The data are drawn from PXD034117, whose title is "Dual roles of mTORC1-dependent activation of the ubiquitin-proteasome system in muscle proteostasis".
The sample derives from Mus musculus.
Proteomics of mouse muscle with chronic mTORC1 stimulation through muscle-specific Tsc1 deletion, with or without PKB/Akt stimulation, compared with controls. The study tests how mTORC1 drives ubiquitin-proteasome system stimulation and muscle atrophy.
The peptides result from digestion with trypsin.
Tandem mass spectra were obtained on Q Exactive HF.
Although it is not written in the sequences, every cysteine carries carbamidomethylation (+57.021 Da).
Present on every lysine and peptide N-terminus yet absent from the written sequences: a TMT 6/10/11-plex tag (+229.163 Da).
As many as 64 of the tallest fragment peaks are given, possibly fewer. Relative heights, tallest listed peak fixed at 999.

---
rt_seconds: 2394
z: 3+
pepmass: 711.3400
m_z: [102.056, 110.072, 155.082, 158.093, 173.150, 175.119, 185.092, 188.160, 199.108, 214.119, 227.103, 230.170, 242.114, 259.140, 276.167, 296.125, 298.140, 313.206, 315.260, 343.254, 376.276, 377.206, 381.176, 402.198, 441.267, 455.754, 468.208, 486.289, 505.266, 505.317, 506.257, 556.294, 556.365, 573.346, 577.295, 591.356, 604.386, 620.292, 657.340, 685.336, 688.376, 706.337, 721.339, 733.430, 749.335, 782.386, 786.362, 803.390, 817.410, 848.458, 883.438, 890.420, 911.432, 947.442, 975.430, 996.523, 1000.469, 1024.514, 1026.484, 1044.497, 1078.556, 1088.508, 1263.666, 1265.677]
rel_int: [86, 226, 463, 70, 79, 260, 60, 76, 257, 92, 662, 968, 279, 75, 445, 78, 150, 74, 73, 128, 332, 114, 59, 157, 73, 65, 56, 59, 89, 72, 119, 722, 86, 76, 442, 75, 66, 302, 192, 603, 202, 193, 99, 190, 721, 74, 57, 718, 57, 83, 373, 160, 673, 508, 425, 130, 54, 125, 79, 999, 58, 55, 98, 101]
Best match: M(ox)QDEPELPGSPEATETR (prob. 0.99)
Modifications: oxidation on M1
Molecular formula: C85[13C]4H143N22[15N]O35S
Error: +1.9 ppm
Explained intensity: 78%
Cleavages seen: 14 of 16
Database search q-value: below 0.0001
Source protein: Junctional sarcoplasmic reticulum protein 1 (Jsrp1, Q3MI48)
Residues: 201-217
Species: Mus musculus
Precursor neutral mass: 2130.998 Da
Order not shown by the fragments: P5-E6, T14-E15
What each peak is: 102.056 E immonium; 155.082 internal-PG; 158.093 y1-NH3; 175.119 y1; 185.092 internal-SP; 199.108 internal-EP-CO; 227.103 internal-EP; 230.170 intact tag; 242.114 internal-PGS; 259.140 y2-NH3; 276.167 y2; 298.140 internal-PEA; 377.206 b1; 402.198 y7 2+; 441.267 b2-CH4SO; 468.208 internal-PGSPE; 505.266 b2; 506.257 y4; 556.294 b3-CH4SO; 577.295 y5; 620.292 b3; 685.336 b4-CH4SO; 706.337 y6; 721.339 a4; 749.335 b4; 782.386 b5-CH4SO; 786.362 y7-NH3; 803.390 y7; 890.420 y8; 911.432 b6-CH4SO; 947.442 y9; 975.430 b6; 1024.514 b7-CH4SO; 1026.484 y10-H2O; 1044.497 y10; 1088.508 b7
Probably mixed in: LTEDEVEK/2 at m/z 710.90, with 376.276 y1; 505.317 y2; 573.346 b3; 604.386 y3; 688.376 b4; 733.430 y4; 817.410 b5; 848.458 y5